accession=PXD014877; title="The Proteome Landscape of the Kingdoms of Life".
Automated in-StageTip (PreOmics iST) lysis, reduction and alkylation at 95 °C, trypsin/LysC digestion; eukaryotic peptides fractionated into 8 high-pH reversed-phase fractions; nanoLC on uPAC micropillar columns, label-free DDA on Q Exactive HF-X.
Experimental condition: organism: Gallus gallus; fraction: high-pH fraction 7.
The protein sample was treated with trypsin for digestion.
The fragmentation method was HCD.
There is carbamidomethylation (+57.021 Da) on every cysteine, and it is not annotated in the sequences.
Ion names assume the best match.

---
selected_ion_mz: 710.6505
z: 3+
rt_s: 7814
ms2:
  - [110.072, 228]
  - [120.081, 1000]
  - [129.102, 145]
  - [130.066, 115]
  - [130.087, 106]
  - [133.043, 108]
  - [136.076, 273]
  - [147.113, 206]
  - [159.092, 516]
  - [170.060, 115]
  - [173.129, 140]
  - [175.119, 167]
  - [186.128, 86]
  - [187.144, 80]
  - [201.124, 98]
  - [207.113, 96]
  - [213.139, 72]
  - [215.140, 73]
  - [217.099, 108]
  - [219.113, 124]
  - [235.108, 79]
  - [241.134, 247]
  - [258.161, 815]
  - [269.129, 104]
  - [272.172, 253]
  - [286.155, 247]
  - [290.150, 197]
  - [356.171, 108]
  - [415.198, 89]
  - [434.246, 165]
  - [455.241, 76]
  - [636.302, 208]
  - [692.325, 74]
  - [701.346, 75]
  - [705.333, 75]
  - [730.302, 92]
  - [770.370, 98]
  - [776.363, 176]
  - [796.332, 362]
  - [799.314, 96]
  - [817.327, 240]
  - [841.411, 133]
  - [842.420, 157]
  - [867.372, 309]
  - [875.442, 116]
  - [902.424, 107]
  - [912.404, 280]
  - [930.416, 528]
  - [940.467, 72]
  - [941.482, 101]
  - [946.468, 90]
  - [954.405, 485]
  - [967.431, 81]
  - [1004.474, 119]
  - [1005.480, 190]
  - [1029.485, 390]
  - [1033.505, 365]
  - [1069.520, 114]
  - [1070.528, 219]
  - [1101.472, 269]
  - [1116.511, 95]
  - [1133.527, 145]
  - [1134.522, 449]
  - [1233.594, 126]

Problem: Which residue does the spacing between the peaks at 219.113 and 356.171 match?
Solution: The gap is 137.058, which matches histidine (H), residue mass 137.059.

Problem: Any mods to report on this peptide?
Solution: Negative.

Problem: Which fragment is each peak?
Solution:
147.113  y1 +K
434.246  y4 +GMV
636.302  y6 +SD
796.332  y7 +C
867.372  y8 +A
954.405  y9 +S
1101.472  y10 +F
219.113  b2 +FA
356.171  b3 +H
455.241  b4 +V
730.302  b6 +CD
817.327  b7 +S
930.416  b8 +L
1029.485  b9 +V
129.102  y1-H2O
130.087  y1-NH3
692.325  y13-NH3^2
799.314  b7-H2O
912.404  b8-H2O
902.424  a8
173.129  internal-SL-CO
201.124  internal-SL
207.113  internal-FS-CO
217.099  internal-FS-H2O
235.108  internal-FS
110.072  imm(H)
120.081  imm(F)
133.043  imm(C(cam))

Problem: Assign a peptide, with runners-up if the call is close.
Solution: FAHVCDSLVFSACSDGMVK
Confidence: high
Alternative assignments: none in contention
Further peaks fit a co-eluting peptide: WVEYGLM[+15.9949]FTEK, 2+, precursor 709.84. Ions: b2 286.155, b3 415.198, y7 841.411, y8 1004.474, y9 1133.527